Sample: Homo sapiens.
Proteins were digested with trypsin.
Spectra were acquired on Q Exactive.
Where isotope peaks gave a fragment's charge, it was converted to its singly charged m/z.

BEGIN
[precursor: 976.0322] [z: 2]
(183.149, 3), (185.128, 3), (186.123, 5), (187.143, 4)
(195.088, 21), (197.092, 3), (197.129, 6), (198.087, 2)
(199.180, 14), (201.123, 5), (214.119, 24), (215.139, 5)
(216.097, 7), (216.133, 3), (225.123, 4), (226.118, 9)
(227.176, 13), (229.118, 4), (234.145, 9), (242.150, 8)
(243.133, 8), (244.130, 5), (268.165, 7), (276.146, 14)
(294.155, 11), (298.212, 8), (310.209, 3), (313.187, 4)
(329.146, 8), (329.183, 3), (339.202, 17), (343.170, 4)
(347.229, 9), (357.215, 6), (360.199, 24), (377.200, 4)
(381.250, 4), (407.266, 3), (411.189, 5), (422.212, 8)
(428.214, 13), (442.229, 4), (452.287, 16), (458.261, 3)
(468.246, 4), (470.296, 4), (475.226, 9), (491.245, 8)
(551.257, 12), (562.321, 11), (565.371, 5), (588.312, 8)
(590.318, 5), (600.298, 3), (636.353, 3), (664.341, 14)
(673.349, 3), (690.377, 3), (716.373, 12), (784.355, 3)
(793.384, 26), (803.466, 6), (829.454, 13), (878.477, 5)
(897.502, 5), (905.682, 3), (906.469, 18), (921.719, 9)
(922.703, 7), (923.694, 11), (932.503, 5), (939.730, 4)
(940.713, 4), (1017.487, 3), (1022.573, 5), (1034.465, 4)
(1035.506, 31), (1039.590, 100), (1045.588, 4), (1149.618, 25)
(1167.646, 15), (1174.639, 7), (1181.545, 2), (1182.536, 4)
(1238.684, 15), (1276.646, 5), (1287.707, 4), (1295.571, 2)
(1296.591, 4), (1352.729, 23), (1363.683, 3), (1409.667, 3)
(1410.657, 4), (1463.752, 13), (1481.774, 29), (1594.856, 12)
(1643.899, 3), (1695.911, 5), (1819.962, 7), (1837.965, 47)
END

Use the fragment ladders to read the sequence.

With m/z 976.0322 and charge 2+, the precursor has a neutral mass of 1950.050 Da.

The y series is read from the C-terminus and starts from water plus a proton (19.018):
y ion 360.199: +341.181 = a gap of unknown composition
y ion 475.226: +115.027 = D
y ion 588.312: +113.086 = L/I
y ion 716.373: +128.061 = Q
y ion 829.454: +113.081 = L/I
y ion 1039.590: +210.136 = a gap that could be L/I + P
y ion 1167.646: +128.056 = Q
y ion 1238.684: +71.038 = A
y ion 1352.729: +114.045 = N
y ion 1481.774: +129.045 = E
y ion 1594.856: +113.082 = L/I
y ion 1695.911: +101.055 = T
y ion 1837.965: +142.054 = a gap of unknown composition
The gap from the last y ion to the whole peptide (MH+) is 113.09, which corresponds to L/I

Reading from the N-terminal end, the b series starts at a proton (1.007):
b2 185.128: +184.121 = a gap that could be A + L/I
b4 357.215: +172.087 = a gap that could be A + T
b5 470.296: +113.081 = L/I

From b 185.128, y 1837.965 and the neutral mass: 71.03 = A
From b 185.128, y 1695.911 and the neutral mass: 71.03 = A

Combined: LAATLENAQ<gap 210.136>LQLD<gap 341.181>. These steps give only the mass of each gap. L stands for leucine or isoleucine, which have the same mass.

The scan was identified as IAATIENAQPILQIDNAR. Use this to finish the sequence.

The gap of 210.136 is PI, calculated 210.137.
The gap of 341.181 is NAR, calculated 341.181.
Peptide mass: 1950.053 Da (calculated).

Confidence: firm, 99%
Matched peaks: b2 185.128; int. TI-28 187.143; int. TI-18 197.129; int. IL-28 199.180; int. ID-28 201.123; int. TI 215.139; int. IE-18 225.123; int. QP 226.118; int. IL 227.176; int. ID 229.118; int. LQ 242.150; int. IE 243.133; int. AAT 244.130; b4-18 339.202; y3-17 343.170; b4 357.215; y3 360.199; int. IENA 428.214; b5-18 452.287; b5 470.296; y4 475.226; int. PILQI 565.371; y5 588.312; y6 716.373; y7 829.454; y9-17 1022.573; y9 1039.590; y10 1167.646; y11 1238.684; y12 1352.729; y13-18 1463.752; y13 1481.774; y14 1594.856; y15 1695.911; y17-18 1819.962; y17 1837.965